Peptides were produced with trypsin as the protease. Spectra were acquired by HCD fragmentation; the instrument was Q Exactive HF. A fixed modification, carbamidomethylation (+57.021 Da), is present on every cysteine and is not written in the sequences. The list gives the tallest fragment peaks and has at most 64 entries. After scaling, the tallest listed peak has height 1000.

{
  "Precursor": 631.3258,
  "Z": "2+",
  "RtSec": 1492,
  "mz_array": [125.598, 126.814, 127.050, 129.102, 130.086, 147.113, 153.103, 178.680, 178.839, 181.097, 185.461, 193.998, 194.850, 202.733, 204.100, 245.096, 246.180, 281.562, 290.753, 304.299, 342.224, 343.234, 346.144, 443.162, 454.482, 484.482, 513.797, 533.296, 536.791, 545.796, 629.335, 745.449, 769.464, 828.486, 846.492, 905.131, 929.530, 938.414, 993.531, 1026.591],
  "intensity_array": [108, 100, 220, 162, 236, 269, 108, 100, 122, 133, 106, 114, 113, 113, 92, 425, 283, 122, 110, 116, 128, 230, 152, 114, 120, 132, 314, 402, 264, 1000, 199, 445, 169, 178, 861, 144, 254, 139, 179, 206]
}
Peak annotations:
y1 +K	147.113
y2 +V	246.180
y5 +GTE	533.296
y7 +LV	745.449
y8 +T	846.492
y9 +M[Oxidation]	993.531
y10(2+) +P	545.796
y1-18	129.102
y1-17	130.086
y8-18	828.486
y9-64	929.530
y10-64	1026.591
y10-64(2+)	513.797
y10-18(2+)	536.791
internal PM[Oxidation]	245.096
internal PM[Oxidation]T	346.144
Proposed sequence: GNPM[Oxidation]TLVGTEVK [0.99]
Mods: oxidation on M4
Formula: C53H92N14O19S
Theoretical neutral mass: 1260.6384 Da
Share of listed intensity explained: 64%
Cleavages seen: 7 of 11
Residues whose order the peaks leave open: G1-N2, L6-V7, G8-E10